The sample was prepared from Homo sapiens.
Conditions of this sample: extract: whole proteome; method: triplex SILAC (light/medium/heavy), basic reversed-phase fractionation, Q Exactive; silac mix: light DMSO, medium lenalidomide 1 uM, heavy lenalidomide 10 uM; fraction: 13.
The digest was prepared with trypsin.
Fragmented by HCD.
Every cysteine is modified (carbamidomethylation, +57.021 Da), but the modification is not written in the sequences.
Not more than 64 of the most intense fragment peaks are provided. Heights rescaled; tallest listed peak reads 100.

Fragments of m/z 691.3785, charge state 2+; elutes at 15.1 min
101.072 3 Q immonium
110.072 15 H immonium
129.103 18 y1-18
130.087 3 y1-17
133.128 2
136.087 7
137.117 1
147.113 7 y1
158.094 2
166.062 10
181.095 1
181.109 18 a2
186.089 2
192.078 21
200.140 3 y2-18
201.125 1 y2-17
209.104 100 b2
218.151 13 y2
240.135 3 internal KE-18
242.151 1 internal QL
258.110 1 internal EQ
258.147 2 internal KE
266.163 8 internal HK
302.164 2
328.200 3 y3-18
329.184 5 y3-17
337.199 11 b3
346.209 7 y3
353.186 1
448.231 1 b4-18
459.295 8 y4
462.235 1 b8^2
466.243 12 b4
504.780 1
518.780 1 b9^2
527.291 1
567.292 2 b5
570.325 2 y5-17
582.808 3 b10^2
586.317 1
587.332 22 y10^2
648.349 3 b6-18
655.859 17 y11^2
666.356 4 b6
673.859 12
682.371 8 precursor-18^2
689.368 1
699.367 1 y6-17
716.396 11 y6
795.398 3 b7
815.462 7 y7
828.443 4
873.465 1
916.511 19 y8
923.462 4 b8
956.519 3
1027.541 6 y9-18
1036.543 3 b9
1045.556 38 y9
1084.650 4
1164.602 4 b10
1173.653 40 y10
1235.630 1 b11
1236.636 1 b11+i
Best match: AHKETVEQLQAK
Assignment confidence: 0.99
Alternative assignments: none in contention
Formula: C59H100N18O20 | Calculated mass: 1380.7361 Da | Mass error: +4.6 ppm | Share of listed intensity explained: 85% | Organism: Homo sapiens | Measured neutral mass: 1380.742 Da | Residues whose order the peaks leave open: none